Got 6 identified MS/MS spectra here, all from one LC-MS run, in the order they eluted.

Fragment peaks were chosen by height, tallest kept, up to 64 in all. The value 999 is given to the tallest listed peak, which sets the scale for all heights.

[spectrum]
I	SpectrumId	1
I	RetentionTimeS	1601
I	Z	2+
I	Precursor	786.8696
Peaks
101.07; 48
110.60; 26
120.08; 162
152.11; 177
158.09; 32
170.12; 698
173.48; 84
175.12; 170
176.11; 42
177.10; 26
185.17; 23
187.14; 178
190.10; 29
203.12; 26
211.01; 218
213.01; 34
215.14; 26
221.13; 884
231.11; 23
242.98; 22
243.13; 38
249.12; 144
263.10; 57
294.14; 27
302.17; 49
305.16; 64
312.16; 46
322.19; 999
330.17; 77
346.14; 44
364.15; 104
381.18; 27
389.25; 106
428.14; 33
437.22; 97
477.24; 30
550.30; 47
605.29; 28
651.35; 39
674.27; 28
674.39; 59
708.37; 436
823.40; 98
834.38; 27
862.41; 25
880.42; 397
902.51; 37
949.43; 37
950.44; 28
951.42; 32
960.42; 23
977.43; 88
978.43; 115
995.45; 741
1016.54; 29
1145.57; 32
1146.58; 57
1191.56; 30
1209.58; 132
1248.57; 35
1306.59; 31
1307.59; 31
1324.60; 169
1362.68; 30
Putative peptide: TFDK(+86.04)N(+0.98)GDGTIDFR (prob. 0.90)
Intensity explained: 72%
Assigned peaks: 175.12 [y1] | 322.19 [y2] | 437.22 [y3] | 550.30 [y4] | 651.35 [y5] | 708.37 [y6] | 823.40 [y7] | 880.42 [y8] | 995.45 [y9] | 1209.58 [y10] | 605.29 [y10^2] | 1324.60 [y11] | 249.12 [b2] | 364.15 [b3] | 158.09 [y1-NH3] | 305.16 [y2-NH3] | 862.41 [y8-H2O] | 977.43 [y9-H2O] | 978.43 [y9-NH3] | 1191.56 [y10-H2O] | 1306.59 [y11-H2O] | 1307.59 [y11-NH3] | 231.11 [b2-H2O] | 346.14 [b3-H2O] | 221.13 [a2] | 187.14 [int. TI-CO] | 215.14 [int. TI] | 263.10 [int. FD] | 302.17 [int. DK(+86.04)-CO] | 330.17 [int. DK(+86.04)] | 477.24 [int. FDK(+86.04)] | 120.08 [immonium F]

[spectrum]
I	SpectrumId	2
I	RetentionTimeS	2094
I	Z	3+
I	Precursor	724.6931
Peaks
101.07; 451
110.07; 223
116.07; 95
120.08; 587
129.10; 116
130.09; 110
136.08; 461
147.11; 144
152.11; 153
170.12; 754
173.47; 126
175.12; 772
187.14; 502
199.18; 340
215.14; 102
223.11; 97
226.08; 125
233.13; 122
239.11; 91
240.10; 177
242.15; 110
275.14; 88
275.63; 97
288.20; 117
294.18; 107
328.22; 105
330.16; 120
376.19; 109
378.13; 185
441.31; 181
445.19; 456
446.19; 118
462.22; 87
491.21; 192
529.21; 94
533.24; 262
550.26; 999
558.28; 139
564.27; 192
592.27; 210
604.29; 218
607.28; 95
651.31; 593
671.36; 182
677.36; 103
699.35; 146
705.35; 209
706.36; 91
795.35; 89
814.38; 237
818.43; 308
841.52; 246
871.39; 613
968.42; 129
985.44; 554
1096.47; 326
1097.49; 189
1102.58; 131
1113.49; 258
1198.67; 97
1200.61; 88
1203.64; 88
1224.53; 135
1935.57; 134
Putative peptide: LIK(+86.04)DDFLQQNGYTPYDR (prob. 0.90)
Intensity explained: 59% | Source protein: V-type proton ATPase catalytic subunit A (Atp6v1a, P50516)
Assigned peaks: 175.12 [y1] | 550.26 [y4] | 275.63 [y4^2] | 651.31 [y5] | 814.38 [y6] | 871.39 [y7] | 985.44 [y8] | 1113.49 [y9] | 441.31 [b3] | 671.36 [b5] | 818.43 [b6] | 533.24 [y4-NH3] | 968.42 [y8-NH3] | 1096.47 [y9-NH3] | 1224.53 [y10-NH3] | 199.18 [a2] | 328.22 [int. IK(+86.04)] | 378.13 [int. DDF] | 445.19 [int. K(+86.04)DD] | 491.21 [int. DDFL] | 558.28 [int. IK(+86.04)DD] | 592.27 [int. K(+86.04)DDF] | 101.07 [immonium Q] | 120.08 [immonium F] | 136.08 [immonium Y]

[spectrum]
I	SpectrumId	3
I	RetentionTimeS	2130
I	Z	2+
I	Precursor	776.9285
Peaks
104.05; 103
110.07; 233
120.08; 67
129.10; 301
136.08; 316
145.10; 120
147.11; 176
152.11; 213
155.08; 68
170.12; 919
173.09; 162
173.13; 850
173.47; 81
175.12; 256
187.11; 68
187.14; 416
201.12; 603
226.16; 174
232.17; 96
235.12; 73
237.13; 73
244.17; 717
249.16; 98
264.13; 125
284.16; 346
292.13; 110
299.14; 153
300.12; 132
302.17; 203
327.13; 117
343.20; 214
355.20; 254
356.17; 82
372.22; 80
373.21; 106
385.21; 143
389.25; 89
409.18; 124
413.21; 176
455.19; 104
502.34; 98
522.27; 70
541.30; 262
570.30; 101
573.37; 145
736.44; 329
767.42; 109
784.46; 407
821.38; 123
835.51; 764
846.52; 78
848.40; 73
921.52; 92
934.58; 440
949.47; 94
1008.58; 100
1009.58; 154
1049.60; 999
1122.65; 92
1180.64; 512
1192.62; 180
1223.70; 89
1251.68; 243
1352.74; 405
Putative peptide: TVTAMDVVYALK(+86.04)R (prob. 0.90)
Intensity explained: 51%
Assigned peaks: 175.12 [y1] | 389.25 [y2] | 502.34 [y3] | 573.37 [y4] | 736.44 [y5] | 835.51 [y6] | 934.58 [y7] | 1049.60 [y8] | 1180.64 [y9] | 1251.68 [y10] | 1352.74 [y11] | 201.12 [b2] | 302.17 [b3] | 373.21 [b4] | 372.22 [y2-NH3] | 284.16 [b3-H2O] | 355.20 [b4-H2O] | 173.13 [a2] | 145.10 [int. TA-CO] | 155.08 [int. TA-H2O] | 173.09 [int. TA] | 104.05 [immonium M] | 136.08 [immonium Y]

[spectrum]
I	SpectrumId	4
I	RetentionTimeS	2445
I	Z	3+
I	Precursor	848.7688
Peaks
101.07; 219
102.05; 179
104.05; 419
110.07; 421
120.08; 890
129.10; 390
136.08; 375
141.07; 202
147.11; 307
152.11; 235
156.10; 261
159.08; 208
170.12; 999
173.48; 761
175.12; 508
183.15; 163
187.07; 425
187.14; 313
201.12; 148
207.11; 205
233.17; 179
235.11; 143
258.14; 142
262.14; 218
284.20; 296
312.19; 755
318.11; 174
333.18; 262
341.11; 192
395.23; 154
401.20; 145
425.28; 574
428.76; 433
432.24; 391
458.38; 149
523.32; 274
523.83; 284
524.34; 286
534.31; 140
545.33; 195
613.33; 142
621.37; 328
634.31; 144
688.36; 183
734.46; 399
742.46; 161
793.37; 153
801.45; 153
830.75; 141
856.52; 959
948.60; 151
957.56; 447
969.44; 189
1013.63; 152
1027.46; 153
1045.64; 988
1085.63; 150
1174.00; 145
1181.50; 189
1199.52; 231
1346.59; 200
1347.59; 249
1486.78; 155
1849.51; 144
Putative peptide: GEMMDLQHGSLFLQTPK(+86.04)IVADK (prob. 0.90)
Intensity explained: 47% | Source protein: L-lactate dehydrogenase B chain (Ldhb, P16125)
Assigned peaks: 147.11 [y1] | 262.14 [y2] | 333.18 [y3] | 432.24 [y4] | 545.33 [y5] | 856.52 [y7] | 428.76 [y7^2] | 957.56 [y8] | 1085.63 [y9] | 187.07 [b2] | 318.11 [b3] | 1199.52 [b11] | 1346.59 [b12] | 129.10 [y1-H2O] | 534.31 [y9-H2O^2] | 1181.50 [b11-H2O] | 159.08 [a2] | 258.14 [int. GSL] | 284.20 [int. IVA] | 425.28 [int. PK(+86.04)I] | 524.34 [int. PK(+86.04)IV] | 101.07 [immonium Q] | 102.05 [immonium E] | 104.05 [immonium M] | 110.07 [immonium H] | 120.08 [immonium F] | 1347.59 [b12 iso1]

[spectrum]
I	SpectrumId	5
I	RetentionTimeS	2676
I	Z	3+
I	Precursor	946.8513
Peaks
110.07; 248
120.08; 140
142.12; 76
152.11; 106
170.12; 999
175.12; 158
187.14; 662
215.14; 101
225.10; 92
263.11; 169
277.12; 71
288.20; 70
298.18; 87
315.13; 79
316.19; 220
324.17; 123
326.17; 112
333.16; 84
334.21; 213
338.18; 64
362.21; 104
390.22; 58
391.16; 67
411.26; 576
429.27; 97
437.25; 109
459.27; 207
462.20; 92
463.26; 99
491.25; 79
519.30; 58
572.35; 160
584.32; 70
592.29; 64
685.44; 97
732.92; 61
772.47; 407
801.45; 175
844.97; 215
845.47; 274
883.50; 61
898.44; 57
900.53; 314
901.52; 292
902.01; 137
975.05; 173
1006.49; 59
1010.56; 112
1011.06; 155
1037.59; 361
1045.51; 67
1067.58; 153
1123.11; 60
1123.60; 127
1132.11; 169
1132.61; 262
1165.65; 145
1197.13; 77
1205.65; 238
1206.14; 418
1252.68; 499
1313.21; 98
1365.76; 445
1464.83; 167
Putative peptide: ITK(+86.04)FENAFLSHVISQHQSLLGNIR (prob. 0.90)
Intensity explained: 82% | Source protein: ATP synthase F(1) complex subunit alpha, mitochondrial (Atp5f1a, Q03265)
Assigned peaks: 175.12 [y1] | 459.27 [y4] | 572.35 [y5] | 685.44 [y6] | 772.47 [y7] | 900.53 [y8] | 1037.59 [y9] | 519.30 [y9^2] | 1165.65 [y10] | 1252.68 [y11] | 1365.76 [y12] | 1464.83 [y13] | 732.92 [y13^2] | 801.45 [y14^2] | 844.97 [y15^2] | 901.52 [y16^2] | 975.05 [y17^2] | 1010.56 [y18^2] | 1067.58 [y19^2] | 1132.11 [y20^2] | 1205.65 [y21^2] | 215.14 [b2] | 429.27 [b3] | 883.50 [y8-NH3] | 1123.11 [y20-H2O^2] | 1123.60 [y20-NH3^2] | 1197.13 [y21-NH3^2] | 411.26 [b3-H2O] | 1132.61 [b9-H2O] | 187.14 [a2] | 225.10 [int. SH] | 277.12 [int. FE] | 298.18 [int. TK(+86.04)-H2O] | 315.13 [int. ENA] | 316.19 [int. TK(+86.04)] | 324.17 [int. SHV] | 333.16 [int. NAF] | 334.21 [int. K(+86.04)F-CO] | 338.18 [int. LSH] | 362.21 [int. K(+86.04)F] | 391.16 [int. FEN] | 437.25 [int. LSHV] | 462.20 [int. FENA] | 463.26 [int. TK(+86.04)F] | 491.25 [int. K(+86.04)FE] | 110.07 [immonium H] | 120.08 [immonium F] | 845.47 [y15^2 iso1] | 1011.06 [y18^2 iso1] | 1206.14 [y21^2 iso1]

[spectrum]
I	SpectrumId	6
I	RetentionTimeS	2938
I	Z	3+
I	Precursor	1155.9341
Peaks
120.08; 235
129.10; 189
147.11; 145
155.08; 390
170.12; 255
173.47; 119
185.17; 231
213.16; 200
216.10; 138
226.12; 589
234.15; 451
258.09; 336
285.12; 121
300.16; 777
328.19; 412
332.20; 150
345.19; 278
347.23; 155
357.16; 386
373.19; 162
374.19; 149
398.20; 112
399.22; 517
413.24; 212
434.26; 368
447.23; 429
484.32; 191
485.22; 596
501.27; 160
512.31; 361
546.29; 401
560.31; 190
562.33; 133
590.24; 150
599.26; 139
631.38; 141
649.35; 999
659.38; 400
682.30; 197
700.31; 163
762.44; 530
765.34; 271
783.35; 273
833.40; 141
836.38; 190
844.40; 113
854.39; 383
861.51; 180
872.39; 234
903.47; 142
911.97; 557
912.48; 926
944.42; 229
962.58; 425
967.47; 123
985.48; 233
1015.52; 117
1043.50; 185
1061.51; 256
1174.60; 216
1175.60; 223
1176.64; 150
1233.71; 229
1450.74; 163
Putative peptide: VLDALFPC(+57.02)VQGGTTAIPGAFGC(+57.02)GK(+86.04)TVISQSLSK (prob. 0.85)
Intensity explained: 60% | Source protein: V-type proton ATPase catalytic subunit A (Atp6v1a, P50516)
Assigned peaks: 147.11 [y1] | 234.15 [y2] | 347.23 [y3] | 434.26 [y4] | 649.35 [y6] | 762.44 [y7] | 861.51 [y8] | 1233.71 [y11] | 911.97 [y17^2] | 213.16 [b2] | 328.19 [b3] | 399.22 [b4] | 512.31 [b5] | 659.38 [b6] | 129.10 [y1-H2O] | 185.17 [a2] | 484.32 [a5] | 216.10 [int. GGT] | 226.12 [int. PGA] | 300.16 [int. LDA] | 332.20 [int. ALF] | 357.16 [int. PC(+57.02)V] | 373.19 [int. PGAF] | 413.24 [int. LDAL] | 447.23 [int. DALF] | 485.22 [int. PC(+57.02)VQ] | 590.24 [int. PGAFGC(+57.02)] | 599.26 [int. PC(+57.02)VQGG] | 120.08 [immonium F] | 912.48 [y17^2 iso1]

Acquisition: The sample comes from Mus musculus. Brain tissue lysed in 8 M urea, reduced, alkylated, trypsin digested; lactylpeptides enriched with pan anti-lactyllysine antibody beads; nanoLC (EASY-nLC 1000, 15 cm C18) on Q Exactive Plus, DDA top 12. Proteins were subjected to digestion with trypsin. Precursors were fragmented using HCD; instrument: Q Exactive Plus.